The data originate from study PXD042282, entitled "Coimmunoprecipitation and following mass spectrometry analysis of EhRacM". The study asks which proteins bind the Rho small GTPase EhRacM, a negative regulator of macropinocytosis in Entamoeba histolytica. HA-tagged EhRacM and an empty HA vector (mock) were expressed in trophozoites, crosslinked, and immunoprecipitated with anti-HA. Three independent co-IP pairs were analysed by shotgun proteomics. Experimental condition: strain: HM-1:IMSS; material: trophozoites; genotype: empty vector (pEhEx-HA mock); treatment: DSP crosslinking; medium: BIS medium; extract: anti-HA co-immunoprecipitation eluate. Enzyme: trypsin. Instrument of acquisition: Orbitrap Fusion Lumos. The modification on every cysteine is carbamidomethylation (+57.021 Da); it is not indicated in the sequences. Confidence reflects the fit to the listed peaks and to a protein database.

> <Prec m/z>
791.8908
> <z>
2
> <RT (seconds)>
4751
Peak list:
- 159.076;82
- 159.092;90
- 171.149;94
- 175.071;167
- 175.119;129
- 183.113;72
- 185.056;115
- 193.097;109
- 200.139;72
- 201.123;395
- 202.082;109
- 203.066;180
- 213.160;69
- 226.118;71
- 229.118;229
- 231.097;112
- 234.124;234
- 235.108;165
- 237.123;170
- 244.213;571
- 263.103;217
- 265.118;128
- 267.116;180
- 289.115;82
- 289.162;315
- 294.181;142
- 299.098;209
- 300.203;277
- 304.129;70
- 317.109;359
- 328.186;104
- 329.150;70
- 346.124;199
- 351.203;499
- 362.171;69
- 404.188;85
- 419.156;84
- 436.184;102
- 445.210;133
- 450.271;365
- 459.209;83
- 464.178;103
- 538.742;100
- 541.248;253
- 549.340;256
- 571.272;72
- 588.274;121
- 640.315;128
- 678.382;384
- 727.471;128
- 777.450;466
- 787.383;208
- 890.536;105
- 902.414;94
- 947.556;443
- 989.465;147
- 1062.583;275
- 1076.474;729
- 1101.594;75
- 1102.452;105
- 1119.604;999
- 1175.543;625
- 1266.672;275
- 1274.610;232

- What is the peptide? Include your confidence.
  DSNFGDGLVEVVGFK
Posterior probability: 0.99
Other possibilities: nothing close

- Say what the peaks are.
  294.181 = y2; 351.203 = y3; 450.271 = y4; 549.340 = y5; 678.382 = y6; 777.450 = y7; 890.536 = y8; 947.556 = y9; 1062.583 = y10; 1119.604 = y11; 1266.672 = y12; 203.066 = b2; 317.109 = b3; 464.178 = b4; 1101.594 = y11-H2O; 185.056 = b2-H2O; 299.098 = b3-H2O; 175.071 = a2; 289.115 = a3; 436.184 = a4; 201.123 = int VE-CO; 202.082 = int SN; 213.160 = int LV; 229.118 = int VE; 328.186 = int VEV

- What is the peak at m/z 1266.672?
  For m/z 1266.672, the assignment is y12: the last 12 residues (FGDGLVEVVGFK), charge 1+.

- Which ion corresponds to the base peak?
  m/z 1119.604 = y11; the last 11 residues (GDGLVEVVGFK), charge 1+.

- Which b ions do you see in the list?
  b2, b3 and b4.

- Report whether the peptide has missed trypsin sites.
  Missed cleavages: none.